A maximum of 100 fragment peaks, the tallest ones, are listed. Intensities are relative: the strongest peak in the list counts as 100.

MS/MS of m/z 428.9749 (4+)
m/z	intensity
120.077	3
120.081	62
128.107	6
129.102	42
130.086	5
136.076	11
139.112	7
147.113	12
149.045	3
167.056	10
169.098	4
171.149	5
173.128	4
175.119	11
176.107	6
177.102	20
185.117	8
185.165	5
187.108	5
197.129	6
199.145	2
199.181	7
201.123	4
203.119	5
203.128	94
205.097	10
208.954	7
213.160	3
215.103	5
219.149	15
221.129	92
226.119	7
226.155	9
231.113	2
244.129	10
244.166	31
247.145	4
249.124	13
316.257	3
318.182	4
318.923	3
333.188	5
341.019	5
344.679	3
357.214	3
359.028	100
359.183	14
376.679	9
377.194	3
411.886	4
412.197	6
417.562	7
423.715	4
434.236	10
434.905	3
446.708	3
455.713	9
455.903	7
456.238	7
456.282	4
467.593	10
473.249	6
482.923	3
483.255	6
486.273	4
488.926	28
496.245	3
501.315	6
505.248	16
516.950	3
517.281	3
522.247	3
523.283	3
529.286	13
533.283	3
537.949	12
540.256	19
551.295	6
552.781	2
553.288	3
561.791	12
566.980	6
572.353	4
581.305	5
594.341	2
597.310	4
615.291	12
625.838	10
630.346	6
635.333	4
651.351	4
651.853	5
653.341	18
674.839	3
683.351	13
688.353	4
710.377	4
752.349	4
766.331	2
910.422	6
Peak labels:
immonium F	120.081
y1-H2O	129.102
y1-NH3	130.086
y1	147.113
a2	221.129
y2-H2O	226.155
b2-H2O	231.113
y2	244.166
b2	249.124
y6-CH4SO 2+	344.679
internal DKL	357.214
y6 2+	376.679
y7 2+	412.197
y11 3+	417.562
y8-CH4SO 2+	423.715
y8-H2O 2+	446.708
y8 2+	455.713
y12 3+	455.903
y12 3+ M+1	456.238
internal VDKL	456.282
y9-CH4SO 2+	473.249
y13 3+	488.926
y9-H2O 2+	496.245
y9 2+	505.248
y14 3+	537.949
y5-CH4SO	551.295
y10-H2O 2+	552.781
y10-H2O 2+ M+1	553.288
y10 2+	561.791
y5	615.291
y11 2+	625.838
y12-CH4SO 2+	651.351
y12-CH4SO 2+ M+1	651.853
y12-NH3 2+	674.839
y12 2+	683.351
y6-CH4SO	688.353
y6	752.349
y8	910.422
Proposed peptide: TFVDKLVSAHSM(+15.99)HPK [0.99]
Mods: oxidation on M12; Molecular formula: C76H121N21O22S; Precursor mass error: -0.6 ppm; Explained intensity: 46%; Bonds covered: 12 of 14; Observed mass: 1711.870 Da

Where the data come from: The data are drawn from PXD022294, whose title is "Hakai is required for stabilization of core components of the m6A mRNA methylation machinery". The sample was taken from Drosophila melanogaster. Experimental condition: strain: S2R+; material: cells; genotype: control knockdown (lacZ dsRNA). Proteolysis was carried out with trypsin. MS instrument: Q Exactive Plus | fragmentation: HCD.